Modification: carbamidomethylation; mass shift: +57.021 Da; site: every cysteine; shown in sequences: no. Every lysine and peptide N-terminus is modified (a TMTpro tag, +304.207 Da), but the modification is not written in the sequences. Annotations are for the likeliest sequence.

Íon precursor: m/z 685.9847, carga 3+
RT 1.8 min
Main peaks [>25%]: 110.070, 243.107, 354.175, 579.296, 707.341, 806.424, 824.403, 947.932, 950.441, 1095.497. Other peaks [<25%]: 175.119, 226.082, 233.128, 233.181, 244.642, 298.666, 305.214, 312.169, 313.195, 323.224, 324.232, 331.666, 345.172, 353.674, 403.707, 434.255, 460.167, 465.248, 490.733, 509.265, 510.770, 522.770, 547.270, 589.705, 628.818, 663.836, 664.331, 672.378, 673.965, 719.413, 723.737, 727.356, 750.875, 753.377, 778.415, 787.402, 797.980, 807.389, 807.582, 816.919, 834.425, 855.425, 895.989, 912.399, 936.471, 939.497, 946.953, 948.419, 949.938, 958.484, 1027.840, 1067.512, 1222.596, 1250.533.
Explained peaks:
110.070 → H immonium
175.119 → y(1)
305.214 → tag ion
465.248 → b(1)
547.270 → y(4)-NH3
579.296 → b(2)
707.341 → b(3)
727.356 → y(5)
806.424 → b(4)
807.389 → y(6)-NH3
824.403 → y(6)
1095.497 → b(6)
1250.533 → y(9)
Best candidate: CNQVECHPYFNQR, probability 99%
PTMs: only the fixed ones
Formula: C81[13C]7H131N25[15N]2O26S2
Intensity explained: 35%
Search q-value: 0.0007
Specificity: one end was not made by the enzyme

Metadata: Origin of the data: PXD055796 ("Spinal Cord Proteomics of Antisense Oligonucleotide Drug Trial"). Taxon: Homo sapiens. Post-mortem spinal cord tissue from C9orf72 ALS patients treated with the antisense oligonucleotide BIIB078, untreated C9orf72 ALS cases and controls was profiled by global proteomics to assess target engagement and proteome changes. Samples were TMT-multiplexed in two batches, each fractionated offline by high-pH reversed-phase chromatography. Proteins were digested with trypsin. Peptides were fragmented with HCD and the spectra were recorded on Orbitrap Astral.